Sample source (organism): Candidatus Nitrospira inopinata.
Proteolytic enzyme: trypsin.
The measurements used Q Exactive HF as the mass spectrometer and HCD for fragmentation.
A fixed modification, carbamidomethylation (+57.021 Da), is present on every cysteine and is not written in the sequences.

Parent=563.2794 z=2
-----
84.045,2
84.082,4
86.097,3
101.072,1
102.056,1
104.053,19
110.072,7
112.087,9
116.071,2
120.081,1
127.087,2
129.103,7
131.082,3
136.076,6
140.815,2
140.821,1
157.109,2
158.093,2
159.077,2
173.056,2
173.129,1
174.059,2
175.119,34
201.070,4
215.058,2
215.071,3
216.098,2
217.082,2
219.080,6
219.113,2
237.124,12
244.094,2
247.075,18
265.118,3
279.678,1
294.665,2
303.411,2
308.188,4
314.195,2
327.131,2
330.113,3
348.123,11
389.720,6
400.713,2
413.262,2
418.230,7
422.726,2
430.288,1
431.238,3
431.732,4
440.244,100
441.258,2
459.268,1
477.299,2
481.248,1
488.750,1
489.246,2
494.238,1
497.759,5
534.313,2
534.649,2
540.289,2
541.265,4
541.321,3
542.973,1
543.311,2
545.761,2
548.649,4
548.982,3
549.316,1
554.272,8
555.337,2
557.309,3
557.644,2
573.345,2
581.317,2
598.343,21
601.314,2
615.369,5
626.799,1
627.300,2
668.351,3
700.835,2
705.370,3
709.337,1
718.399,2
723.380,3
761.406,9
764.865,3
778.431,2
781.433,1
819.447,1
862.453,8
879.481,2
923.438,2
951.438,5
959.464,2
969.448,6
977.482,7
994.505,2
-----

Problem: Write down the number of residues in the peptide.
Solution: 9 residues.

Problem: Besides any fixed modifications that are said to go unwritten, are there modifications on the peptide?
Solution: Negative.

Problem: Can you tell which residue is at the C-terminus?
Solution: R (arginine).

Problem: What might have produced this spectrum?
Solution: MDTYGQVRR - very high, 99%

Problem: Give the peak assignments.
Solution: 175.119 y1 | 430.288 y3 | 279.678 y4 2+ | 615.369 y5 | 308.188 y5 2+ | 778.431 y6 | 389.720 y6 2+ | 879.481 y7 | 440.244 y7 2+ | 994.505 y8 | 497.759 y8 2+ | 247.075 b2 | 348.123 b3 | 951.438 b8 | 157.109 y1-H2O | 158.093 y1-NH3 | 314.195 y2-NH3 | 413.262 y3-NH3 | 541.321 y4-NH3 | 598.343 y5-NH3 | 761.406 y6-NH3 | 862.453 y7-NH3 | 431.238 y7-H2O 2+ | 431.732 y7-NH3 2+ | 977.482 y8-NH3 | 488.750 y8-H2O 2+ | 489.246 y8-NH3 2+ | 330.113 b3-H2O | 219.080 a2 | 923.438 a8 | 554.272 p-H2O 2+ | 217.082 internal-DT | 237.124 internal-TY-CO | 265.118 internal-TY | 441.258 internal-GQVR | 84.045 immonium Q-NH3 | 101.072 immonium Q | 104.053 immonium M | 112.087 immonium R-NH3 | 136.076 immonium Y